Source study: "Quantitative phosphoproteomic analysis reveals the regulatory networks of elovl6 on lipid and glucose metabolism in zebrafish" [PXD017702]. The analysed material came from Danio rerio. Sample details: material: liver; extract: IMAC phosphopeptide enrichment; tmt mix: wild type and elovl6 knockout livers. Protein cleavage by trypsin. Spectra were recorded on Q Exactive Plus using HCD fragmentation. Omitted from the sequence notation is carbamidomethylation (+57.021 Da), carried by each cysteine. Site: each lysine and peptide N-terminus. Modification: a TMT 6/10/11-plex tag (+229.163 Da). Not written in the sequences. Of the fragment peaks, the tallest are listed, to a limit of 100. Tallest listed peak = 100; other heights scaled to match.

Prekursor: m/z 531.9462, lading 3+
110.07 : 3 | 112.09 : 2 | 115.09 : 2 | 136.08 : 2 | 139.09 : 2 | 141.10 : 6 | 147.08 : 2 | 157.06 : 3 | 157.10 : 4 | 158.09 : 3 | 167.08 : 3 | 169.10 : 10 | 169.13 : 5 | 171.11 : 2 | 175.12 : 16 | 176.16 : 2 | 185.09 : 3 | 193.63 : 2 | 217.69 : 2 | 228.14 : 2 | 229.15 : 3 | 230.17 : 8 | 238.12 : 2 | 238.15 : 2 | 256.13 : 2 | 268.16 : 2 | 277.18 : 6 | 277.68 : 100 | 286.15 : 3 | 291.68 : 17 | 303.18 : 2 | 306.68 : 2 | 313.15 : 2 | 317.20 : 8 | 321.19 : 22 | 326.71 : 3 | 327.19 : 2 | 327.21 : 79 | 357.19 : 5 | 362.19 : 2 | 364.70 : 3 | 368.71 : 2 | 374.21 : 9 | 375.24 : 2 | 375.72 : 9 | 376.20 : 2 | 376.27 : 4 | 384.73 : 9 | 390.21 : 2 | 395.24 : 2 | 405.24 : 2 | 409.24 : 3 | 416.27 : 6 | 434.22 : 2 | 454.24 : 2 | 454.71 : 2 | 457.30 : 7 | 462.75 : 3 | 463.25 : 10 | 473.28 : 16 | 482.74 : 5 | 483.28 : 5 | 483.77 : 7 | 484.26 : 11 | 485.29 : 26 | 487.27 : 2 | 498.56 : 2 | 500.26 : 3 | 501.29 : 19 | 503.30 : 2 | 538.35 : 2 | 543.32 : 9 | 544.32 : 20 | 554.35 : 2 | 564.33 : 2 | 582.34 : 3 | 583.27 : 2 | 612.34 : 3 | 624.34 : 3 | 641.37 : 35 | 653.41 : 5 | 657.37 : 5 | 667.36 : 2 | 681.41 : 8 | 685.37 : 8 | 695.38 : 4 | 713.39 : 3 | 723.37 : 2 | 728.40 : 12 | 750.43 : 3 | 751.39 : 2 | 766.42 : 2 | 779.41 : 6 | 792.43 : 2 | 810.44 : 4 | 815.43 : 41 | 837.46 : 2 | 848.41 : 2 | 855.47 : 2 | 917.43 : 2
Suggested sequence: SVS(ph)PVSSPAVAQR
Match confidence: 0.99
Mods: phosphorylation on S3 | Molecular formula: C62[13C]4H114N18[15N]O24P | Mass error: +2.6 ppm | Matched intensity: 36% | From protein: Uncharacterized protein isoform X1 (LOC101884022, A0AC58IBV5) | Neutral mass: 1592.817 Da
Ion assignments:
- Imm-R-NH3, 112.09
- y1-NH3, 158.09
- y1, 175.12
- cleaved tag, 230.17
- int(SPA-H2O), 238.12
- int(SPA), 256.13
- int(PAV), 268.16
- y2-NH3, 286.15
- y2, 303.18
- b1, 317.20
- y6^2+, 321.19
- y3-NH3, 357.19
- y7^2+, 364.70
- y3, 374.21
- b2, 416.27
- y4, 473.28
- b3-H3PO4, 485.29
- y5, 544.32
- b4-H3PO4, 582.34
- b3, 583.27
- y6-NH3, 624.34
- y6, 641.37
- b5-H3PO4, 681.41
- y7, 728.40
- y8, 815.43
- b6-H2O, 848.41
- b7-H3PO4, 855.47